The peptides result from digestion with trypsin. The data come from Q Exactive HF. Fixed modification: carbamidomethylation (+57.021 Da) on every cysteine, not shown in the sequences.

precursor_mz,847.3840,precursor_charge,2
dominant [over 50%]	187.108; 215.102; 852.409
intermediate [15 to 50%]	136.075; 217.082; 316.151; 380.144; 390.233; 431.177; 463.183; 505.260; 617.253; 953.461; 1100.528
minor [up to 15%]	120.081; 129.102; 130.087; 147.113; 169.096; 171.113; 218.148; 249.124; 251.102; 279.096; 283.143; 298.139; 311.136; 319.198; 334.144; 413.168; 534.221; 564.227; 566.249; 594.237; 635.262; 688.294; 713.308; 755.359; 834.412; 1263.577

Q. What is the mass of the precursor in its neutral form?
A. The m/z less the proton mass (1.00728), all multiplied by 2, is 1692.753 Da.

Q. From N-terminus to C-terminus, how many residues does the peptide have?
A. The peptide has 15 residues.

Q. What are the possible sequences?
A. DVTDYFTPSYDATAK (confidence 0.99)

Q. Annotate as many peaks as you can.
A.
| m/z | ion |
|---|---|
| 147.113 | y1 +K |
| 218.148 | y2 +A |
| 319.198 | y3 +T |
| 390.233 | y4 +A |
| 505.260 | y5 +D |
| 755.359 | y7 +SY |
| 852.409 | y8 +P |
| 953.461 | y9 +T |
| 1100.528 | y10 +F |
| 1263.577 | y11 +Y |
| 215.102 | b2 +DV |
| 316.151 | b3 +T |
| 431.177 | b4 +D |
| 594.237 | b5 +Y |
| 129.102 | y1-H2O |
| 130.087 | y1-NH3 |
| 834.412 | y8-H2O |
| 298.139 | b3-H2O |
| 413.168 | b4-H2O |
| 187.108 | a2 |
| 566.249 | a5 |
| 217.082 | int(TD) |
| 249.124 | int(FT) |
| 251.102 | int(SY) |
| 279.096 | int(DY) |
| 380.144 | int(TDY) |
| 463.183 | int(PSYD) |
| 534.221 | int(PSYDA) |
| 635.262 | int(PSYDAT) |
| 120.081 | imm(F) |
| 136.075 | imm(Y) |

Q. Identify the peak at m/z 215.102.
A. Assignment for m/z 215.102: b2, i.e. the first 2 residues (DV), charge 1+.